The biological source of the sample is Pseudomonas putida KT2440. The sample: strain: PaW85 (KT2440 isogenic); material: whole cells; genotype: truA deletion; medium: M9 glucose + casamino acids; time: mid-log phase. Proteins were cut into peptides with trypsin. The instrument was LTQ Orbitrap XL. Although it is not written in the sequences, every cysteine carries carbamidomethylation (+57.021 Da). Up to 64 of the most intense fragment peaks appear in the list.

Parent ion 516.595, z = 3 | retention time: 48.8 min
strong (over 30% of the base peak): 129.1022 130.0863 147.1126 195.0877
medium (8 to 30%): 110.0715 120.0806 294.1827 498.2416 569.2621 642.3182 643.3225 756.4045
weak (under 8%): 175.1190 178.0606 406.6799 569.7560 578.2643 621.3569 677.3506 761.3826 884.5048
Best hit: GHNTHHQIETVFK, very likely
PTMs: none | Formula: C68H102N22O20 | Matched intensity: 77% | Bond coverage: 5 of 12 | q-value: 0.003 | Protein: Imidazoleglycerol-phosphate dehydratase (hisB, Q88R45) | Residues: 158-170 | Species: Pseudomonas putida | Observed mass: 1546.763 Da | Stretches of unproven order: G1-H2, N3-Q7, I8-T10
Interpreted peaks:
147.1126	y1+
294.1827	y2+
677.3506	y11++
195.0877	b2+
406.6799	b7++
578.2643	b10++
129.1022	y1-H2O+
130.0863	y1-NH3+
569.2621	b10-H2O++
569.7560	b10-NH3++
110.0715	imm H
120.0806	imm F